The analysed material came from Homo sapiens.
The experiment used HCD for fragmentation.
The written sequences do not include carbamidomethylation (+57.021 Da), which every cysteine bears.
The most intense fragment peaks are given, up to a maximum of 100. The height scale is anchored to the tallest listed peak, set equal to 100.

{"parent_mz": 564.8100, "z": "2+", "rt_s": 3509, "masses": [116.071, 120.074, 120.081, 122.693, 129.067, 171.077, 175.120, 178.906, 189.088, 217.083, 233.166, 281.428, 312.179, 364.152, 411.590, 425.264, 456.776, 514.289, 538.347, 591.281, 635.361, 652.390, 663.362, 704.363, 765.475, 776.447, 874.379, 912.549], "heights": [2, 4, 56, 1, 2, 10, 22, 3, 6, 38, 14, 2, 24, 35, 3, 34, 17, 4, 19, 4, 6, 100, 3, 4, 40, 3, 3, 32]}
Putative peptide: TDFINILHR
ID confidence: fairly high
PTMs: none
Formula: C51H81N15O14
Error: -2.9 ppm
Matched intensity: 90%
Bond coverage: 8 of 8
Neutral mass: 1127.605 Da
Order not fixed by the main ion series: none
Marked peaks: 175.120 (y1+); 312.179 (y2+); 425.264 (y3+); 538.347 (y4+); 652.390 (y5+); 765.475 (y6+); 912.549 (y7+); 456.776 (y7++); 514.289 (y8++); 217.083 (b2+); 364.152 (b3+); 591.281 (b5+); 704.363 (b6+); 635.361 (y5-NH3+); 189.088 (a2+); 120.081 (imm. F)